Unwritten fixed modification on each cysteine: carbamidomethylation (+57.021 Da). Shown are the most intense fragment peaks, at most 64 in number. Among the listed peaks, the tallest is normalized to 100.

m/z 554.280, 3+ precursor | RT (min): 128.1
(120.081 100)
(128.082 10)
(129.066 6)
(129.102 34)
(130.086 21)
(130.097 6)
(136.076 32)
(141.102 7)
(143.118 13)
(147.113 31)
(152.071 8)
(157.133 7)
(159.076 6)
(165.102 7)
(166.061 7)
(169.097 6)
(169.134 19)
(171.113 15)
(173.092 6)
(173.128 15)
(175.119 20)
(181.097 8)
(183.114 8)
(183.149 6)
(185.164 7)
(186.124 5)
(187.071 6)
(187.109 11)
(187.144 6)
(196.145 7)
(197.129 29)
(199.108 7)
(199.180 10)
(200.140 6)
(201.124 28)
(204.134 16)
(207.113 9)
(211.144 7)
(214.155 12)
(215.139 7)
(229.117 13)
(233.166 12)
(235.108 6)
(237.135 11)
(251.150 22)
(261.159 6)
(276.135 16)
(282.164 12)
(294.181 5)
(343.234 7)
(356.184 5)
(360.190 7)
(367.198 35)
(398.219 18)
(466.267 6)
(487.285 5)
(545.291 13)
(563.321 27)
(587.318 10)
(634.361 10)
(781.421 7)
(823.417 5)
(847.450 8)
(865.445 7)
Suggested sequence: LHFFM[+15.9949]TSFAPVYGK (prob. 99%)
Mods: oxidation on M5
Share of listed intensity explained: 57%
Neutral mass: 1659.818 Da
Residues the ladder does not order: L1-H2, M5-S7
Peak annotations: 120.08: imm F, 367.20: y3, 129.10: y1-H2O, 136.08: imm Y, 147.11: y1, 197.13: internal PV, 563.32: y5, 251.15: b2, 130.09: y1-NH3, 169.13: internal PV-CO, 398.22: b3, 204.13: y2, 545.29: b4, 282.16: y5^2, 187.11: y2-NH3, 634.36: y6, 207.11: internal SF-CO, 781.42: y7, 141.10: internal AP-CO, 360.19: internal PVY, 466.27: y4, 235.11: internal SF, 169.10: internal AP, 186.12: y2-H2O

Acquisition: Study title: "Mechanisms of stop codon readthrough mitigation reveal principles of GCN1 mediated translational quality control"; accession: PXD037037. The study covers Caenorhabditis elegans and Homo sapiens. Enzyme used for proteolysis: trypsin. Instrument: Q Exactive HF, HCD.